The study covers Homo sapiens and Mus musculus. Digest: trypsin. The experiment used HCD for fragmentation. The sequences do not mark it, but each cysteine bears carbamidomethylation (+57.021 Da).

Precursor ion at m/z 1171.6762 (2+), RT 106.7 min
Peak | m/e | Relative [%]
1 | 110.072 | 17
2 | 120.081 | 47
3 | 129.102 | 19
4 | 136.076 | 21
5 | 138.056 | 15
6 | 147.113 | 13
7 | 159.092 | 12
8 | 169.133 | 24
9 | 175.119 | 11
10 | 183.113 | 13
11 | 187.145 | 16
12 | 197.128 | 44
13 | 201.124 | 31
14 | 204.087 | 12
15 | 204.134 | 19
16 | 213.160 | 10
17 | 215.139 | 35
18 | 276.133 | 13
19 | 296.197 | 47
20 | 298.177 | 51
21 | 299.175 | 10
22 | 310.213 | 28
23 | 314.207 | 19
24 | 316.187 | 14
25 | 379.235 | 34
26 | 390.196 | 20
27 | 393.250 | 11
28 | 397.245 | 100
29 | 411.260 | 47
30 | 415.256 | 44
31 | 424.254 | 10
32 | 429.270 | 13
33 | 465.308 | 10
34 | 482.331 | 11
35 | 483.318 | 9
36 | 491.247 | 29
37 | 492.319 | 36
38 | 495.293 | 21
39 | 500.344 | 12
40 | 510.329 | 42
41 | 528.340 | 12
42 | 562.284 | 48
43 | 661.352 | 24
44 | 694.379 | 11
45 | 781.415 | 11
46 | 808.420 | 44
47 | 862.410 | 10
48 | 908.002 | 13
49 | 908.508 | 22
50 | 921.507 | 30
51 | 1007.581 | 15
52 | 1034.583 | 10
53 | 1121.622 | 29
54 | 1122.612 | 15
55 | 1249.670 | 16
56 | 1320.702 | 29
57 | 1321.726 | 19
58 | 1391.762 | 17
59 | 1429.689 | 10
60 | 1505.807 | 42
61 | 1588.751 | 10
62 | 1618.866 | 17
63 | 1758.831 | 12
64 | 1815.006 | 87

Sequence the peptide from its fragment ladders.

The 2+ precursor at m/z 1171.6762 corresponds to a neutral mass of 2341.338 Da.

y-ion series, C-terminus onward, starting at 19.018 (water plus a proton):
y1 147.113: +128.095 = K
y2 204.134: +57.021 = G
y(n) 390.196: +186.062 = a gap that fits W, or A + D, or E + G (order open)
y(n) 491.247: +101.051 = T
y(n) 562.284: +71.037 = A
y(n) 661.352: +99.068 = V
y(n) 808.420: +147.068 = F
y(n) 921.507: +113.087 = L/I
y(n) 1034.583: +113.076 = L/I
y(n) 1121.622: +87.039 = S
y(n) 1249.670: +128.048 = Q
y(n) 1320.702: +71.032 = A
y(n) 1618.866: +298.164 = a stretch of undetermined residues
y(n) 1815.006: +196.140 = a gap that fits P + V (order open)
Gap between the last y ion and the whole peptide (MH+): 527.34 = a stretch of undetermined residues

Start at 1.007 (a proton) and follow the b series from the N-terminus:
b2 201.124: +200.117 = a gap that fits L/I + S, or T + V (order open)
b3 314.207: +113.083 = L/I
b4 415.256: +101.049 = T
b5 528.340: +113.084 = L/I

Result: [200.117 Da]LTL[196.140 Da][298.164 Da]AQSLLFVAT[186.062 Da]GK, incomplete where a mass is shown. L is written for L/I.

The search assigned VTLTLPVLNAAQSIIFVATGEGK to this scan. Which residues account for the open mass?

200.117 = VT (calculated 200.116)
196.140 = PV (calculated 196.121)
298.164 = LNA (calculated 298.164)
186.062 = GE (calculated 186.064)
Calculated mass 2341.326 Da; observed 2341.338 Da.

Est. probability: 99%
Annotation: [(147.113, "y1"), (204.134, "y2"), (390.196, "y4"), (491.247, "y5"), (562.284, "y6"), (661.352, "y7"), (808.420, "y8"), (921.507, "y9"), (1034.583, "y10"), (1121.622, "y11"), (1249.670, "y12"), (1320.702, "y13"), (1391.762, "y14"), (1505.807, "y15"), (1618.866, "y16"), (1815.006, "y18"), (908.002, "y18^2+"), (201.124, "b2"), (314.207, "b3"), (415.256, "b4"), (528.340, "b5"), (129.102, "y1-18"), (183.113, "b2-18"), (296.197, "b3-18"), (397.245, "b4-18"), (510.329, "b5-18"), (500.344, "a5"), (169.133, "int PV-28"), (187.145, "int TL-28"), (197.128, "int PV"), (213.160, "int VL"), (215.139, "int TL"), (298.177, "int TLT-18"), (310.213, "int LPV"), (316.187, "int TLT"), (411.260, "int TLPV"), (424.254, "int PVLN"), (429.270, "int TLTL"), (495.293, "int PVLNA"), (120.081, "immonium F"), (908.508, "y18^2+ M+1")]